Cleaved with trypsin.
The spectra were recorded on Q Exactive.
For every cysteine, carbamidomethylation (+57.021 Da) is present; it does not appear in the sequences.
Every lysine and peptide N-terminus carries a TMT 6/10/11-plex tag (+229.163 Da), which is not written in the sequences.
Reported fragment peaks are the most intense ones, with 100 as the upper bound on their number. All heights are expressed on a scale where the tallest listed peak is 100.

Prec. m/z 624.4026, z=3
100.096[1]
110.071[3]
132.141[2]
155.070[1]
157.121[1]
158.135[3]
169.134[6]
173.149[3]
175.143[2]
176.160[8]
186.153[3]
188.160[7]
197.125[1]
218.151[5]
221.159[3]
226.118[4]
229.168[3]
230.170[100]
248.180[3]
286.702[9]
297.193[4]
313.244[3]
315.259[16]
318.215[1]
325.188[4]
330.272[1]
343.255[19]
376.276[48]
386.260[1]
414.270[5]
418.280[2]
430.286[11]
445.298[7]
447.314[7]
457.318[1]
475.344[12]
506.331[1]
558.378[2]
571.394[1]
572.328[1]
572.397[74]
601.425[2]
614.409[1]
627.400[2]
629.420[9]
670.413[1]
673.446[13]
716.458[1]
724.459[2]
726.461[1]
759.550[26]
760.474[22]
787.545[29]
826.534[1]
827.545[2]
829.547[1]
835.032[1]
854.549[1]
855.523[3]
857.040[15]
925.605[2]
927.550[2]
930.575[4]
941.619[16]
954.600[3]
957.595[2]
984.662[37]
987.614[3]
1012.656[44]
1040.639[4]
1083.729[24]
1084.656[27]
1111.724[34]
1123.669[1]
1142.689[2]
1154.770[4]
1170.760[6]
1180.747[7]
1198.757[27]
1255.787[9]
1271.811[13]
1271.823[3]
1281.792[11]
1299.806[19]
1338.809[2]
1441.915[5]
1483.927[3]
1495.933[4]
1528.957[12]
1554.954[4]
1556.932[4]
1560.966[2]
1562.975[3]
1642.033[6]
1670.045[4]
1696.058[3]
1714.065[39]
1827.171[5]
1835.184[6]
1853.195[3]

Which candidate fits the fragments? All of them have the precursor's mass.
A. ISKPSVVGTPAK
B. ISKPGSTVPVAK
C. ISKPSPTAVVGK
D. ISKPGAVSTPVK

Option: D; peptide: ISKPGAVSTPVK. b and y ions matched: 10 for A, 12 for B, 10 for C and 19 for D.

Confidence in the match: high
Ion assignments:
* 230.170 = cleaved tag
* 572.397 = y_3
* 376.276 = y_1
* 1012.656 = b_6
* 984.662 = a_6
* 1111.724 = b_7
* 787.545 = b_3
* 1084.656 = y_9
* 1198.757 = b_8
* 759.550 = a_3
* 1083.729 = a_7
* 760.474 = y_5
* 343.255 = b_1
* 1299.806 = b_9
* 315.259 = a_1
* 941.619 = b_5
* 673.446 = y_4
* 1271.811 = a_9
* 475.344 = y_2
* 1528.957 = y_11
* 1281.792 = b_9-H2O
* 430.286 = b_2
* 286.702 = y_3^2
* 1180.747 = b_8-H2O
* 445.298 = int(SK)
* 1170.760 = a_8
* 1441.915 = y_10
* 226.118 = int(PGA)
* 325.188 = int(PGAV)
* 1495.933 = b_11
* 930.575 = y_7